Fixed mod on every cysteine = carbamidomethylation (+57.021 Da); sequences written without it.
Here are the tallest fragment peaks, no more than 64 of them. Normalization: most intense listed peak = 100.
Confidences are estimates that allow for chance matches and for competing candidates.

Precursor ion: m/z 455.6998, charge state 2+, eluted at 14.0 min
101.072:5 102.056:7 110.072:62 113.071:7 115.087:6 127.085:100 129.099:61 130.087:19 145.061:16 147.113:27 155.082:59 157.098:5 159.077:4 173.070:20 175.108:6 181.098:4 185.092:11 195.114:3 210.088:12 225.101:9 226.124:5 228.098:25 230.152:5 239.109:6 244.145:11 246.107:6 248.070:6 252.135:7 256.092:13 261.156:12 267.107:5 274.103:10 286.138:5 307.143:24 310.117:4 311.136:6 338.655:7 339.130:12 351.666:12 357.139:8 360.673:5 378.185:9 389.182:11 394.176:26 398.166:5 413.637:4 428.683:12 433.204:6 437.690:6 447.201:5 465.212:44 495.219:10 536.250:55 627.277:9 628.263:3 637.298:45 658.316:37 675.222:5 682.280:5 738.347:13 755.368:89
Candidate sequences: {"DGTTAASCK": "99%"}
PTMs: only the fixed ones
Elemental formula: C34H59N11O16S
Monoisotopic mass: 909.3862 Da
Precursor error: -1.3 ppm
Bonds covered: 7 of 8
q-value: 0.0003
Protein match: Mucin-5B (MUC5B, Q9HC84)
Residues: 5236-5244
Organism: Homo sapiens
Order not fixed by the main ion series: D1-G2
Peak labels: y1 147.113, y2 307.143, y3 394.176, y4 465.212, y5 536.250, y6 637.298, y7 738.347, b3 274.103, y1-NH3 130.087, y4-H2O 447.201, y7-H2O++ 360.673, y8-H2O++ 389.182, b3-H2O 256.092, b4-H2O 357.139, a2 145.061, a3 246.107

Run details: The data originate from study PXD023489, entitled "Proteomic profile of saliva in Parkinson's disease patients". The sample was taken from Homo sapiens. Sample conditions: material: saliva. The digesting enzyme was trypsin. Mass spectrometer used: Q Exactive.